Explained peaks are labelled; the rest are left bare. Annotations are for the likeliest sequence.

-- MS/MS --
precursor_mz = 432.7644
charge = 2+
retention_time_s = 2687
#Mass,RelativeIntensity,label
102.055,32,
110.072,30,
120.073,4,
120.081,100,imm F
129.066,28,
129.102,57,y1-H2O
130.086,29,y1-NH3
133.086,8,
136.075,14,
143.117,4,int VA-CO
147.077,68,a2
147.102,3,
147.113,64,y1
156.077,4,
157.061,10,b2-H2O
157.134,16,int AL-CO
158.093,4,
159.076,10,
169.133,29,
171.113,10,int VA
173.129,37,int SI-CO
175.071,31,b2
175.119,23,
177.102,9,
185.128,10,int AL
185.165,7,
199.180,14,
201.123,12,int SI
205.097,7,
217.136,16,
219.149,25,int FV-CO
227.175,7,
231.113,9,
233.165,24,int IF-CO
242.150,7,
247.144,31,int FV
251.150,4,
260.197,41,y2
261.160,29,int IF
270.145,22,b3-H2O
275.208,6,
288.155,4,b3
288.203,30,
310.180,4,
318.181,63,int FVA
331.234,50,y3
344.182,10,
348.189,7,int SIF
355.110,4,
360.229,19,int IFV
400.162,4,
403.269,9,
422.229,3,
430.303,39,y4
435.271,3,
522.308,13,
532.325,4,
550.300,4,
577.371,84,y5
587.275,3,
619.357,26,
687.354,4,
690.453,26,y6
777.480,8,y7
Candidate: SSIFVALK
ID confidence: 0.99
Not ruled out: none close
Modified residues: none; Molecular formula: C41H69N9O11; Mass error: +3.0 ppm; Bond coverage: 7 of 7; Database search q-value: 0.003; Taxon: Drosophila melanogaster; Neutral mass: 863.514 Da; Peptide ends: one end was not made by the enzyme

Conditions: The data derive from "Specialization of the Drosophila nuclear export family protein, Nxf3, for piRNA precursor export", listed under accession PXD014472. Organism of origin: Drosophila melanogaster. Conditions of this sample: strain: w1118; material: ovary; genotype: wild type (control); time: 3-5 days old; treatment: Nxf3 immunoprecipitation; extract: anti-Nxf3 immunoprecipitate, on-bead trypsin digest. Digestion of the proteins employed trypsin. Mass spectrometer Q Exactive HF, fragmentation HCD.